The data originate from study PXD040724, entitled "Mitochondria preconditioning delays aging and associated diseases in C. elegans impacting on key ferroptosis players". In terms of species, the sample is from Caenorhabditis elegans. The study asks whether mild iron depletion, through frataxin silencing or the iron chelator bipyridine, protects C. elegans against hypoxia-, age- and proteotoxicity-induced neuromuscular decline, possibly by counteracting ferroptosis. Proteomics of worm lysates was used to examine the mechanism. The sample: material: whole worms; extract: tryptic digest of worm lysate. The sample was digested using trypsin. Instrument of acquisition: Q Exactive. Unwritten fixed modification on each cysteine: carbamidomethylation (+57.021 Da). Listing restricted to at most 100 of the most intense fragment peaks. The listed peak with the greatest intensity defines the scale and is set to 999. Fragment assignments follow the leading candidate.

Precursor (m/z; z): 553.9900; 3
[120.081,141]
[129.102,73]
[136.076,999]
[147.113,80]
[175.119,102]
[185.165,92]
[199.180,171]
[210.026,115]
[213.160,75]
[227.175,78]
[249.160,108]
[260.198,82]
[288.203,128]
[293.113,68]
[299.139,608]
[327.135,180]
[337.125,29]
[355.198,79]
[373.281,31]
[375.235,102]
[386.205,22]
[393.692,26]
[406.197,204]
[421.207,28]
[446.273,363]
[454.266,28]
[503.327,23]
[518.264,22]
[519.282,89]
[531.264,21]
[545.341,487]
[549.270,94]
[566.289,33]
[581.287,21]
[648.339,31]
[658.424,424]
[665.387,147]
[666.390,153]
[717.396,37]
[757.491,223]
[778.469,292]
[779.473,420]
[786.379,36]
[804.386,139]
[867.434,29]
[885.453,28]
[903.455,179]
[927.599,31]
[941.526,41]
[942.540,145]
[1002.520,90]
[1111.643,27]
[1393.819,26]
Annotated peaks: 175.119 = y1 +R | 375.235 = y3 +TV | 446.273 = y4 +A | 545.341 = y5 +V | 658.424 = y6 +L | 757.491 = y7 +V | 927.599 = y9 +AV | 421.207 = b4 | 549.270 = b5 +Q | 804.386 = b8 +PSA | 903.455 = b9 +V | 1002.520 = b10 +V | 786.379 = b8-H2O | 885.453 = b9-H2O | 185.165 = internal-VL-CO | 213.160 = internal-VL | 355.198 = internal-PSAV | 386.205 = internal-SGLQ | 454.266 = internal-PSAVV | 136.076 = Y immonium
Match: YSGLQPSAVVLVATVR
How sure: 90%
Mods: none | Monoisotopic mass: 1658.9356 Da | Precursor error: +7.6 ppm | Matched intensity: 50% | Backbone bonds with an ion: 10 of 15 | Protein match: formate--tetrahydrofolate ligase (CELE_K07E3.4, Q21284) | Residues: 390-405 | Species: Caenorhabditis elegans | Neutral mass: 1658.948 Da | Residues whose order the peaks leave open: Y1-L4, P6-S7, T14-V15